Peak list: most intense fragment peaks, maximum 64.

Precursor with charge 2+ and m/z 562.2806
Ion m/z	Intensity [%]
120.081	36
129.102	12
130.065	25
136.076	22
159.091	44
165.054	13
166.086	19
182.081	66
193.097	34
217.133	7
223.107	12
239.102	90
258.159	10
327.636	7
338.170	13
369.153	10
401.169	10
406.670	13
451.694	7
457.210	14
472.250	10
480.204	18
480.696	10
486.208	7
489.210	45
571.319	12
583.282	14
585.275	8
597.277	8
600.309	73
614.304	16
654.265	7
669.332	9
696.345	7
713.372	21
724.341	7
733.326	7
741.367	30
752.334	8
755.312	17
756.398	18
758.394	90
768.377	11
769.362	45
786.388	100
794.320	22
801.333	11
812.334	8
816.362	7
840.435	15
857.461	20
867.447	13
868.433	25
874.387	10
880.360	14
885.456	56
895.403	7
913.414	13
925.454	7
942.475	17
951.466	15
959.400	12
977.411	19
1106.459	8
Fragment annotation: imm Y 136.076 | imm W 159.091 | y1 182.081 | y2 239.102 | y3 338.170 | b5 472.250 | internal GNQW 486.208 | b6-17 583.282 | b6 600.309 | a7 758.394 | b7-18 768.377 | b7-17 769.362 | b7 786.388 | a8 857.461 | b8-18 867.447 | b8-17 868.433 | b8 885.456 | b9-17 925.454 | b9 942.475 | y8 951.466
Ranked matches:
1. ATKGNQWVGY, 0.99
Modifications: none
Formula: C51H74N14O15
Monoisotopic mass: 1122.5458 Da
Error: +0.7 ppm
Backbone bonds with an ion: 6 of 9
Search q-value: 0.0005
Neutral mass: 1122.547 Da

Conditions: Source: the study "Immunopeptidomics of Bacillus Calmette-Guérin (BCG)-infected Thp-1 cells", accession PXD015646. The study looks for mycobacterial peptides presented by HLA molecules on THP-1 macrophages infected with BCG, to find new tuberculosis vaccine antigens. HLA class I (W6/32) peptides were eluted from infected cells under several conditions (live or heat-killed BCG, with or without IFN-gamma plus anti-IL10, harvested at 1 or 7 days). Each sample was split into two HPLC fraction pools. Experimental condition: organism: Homo sapiens infected with Mycobacterium bovis BCG; strain: THP-1; material: macrophage-like cells (PMA-differentiated); treatment: infection with BCG-GFP; extract: HLA class I-bound peptides (W6/32 immunoprecipitation); fraction: pooled odd HPLC fractions. The workflow contained no protease digestion step. The mass spectrometer used for acquisition was Orbitrap Fusion Lumos.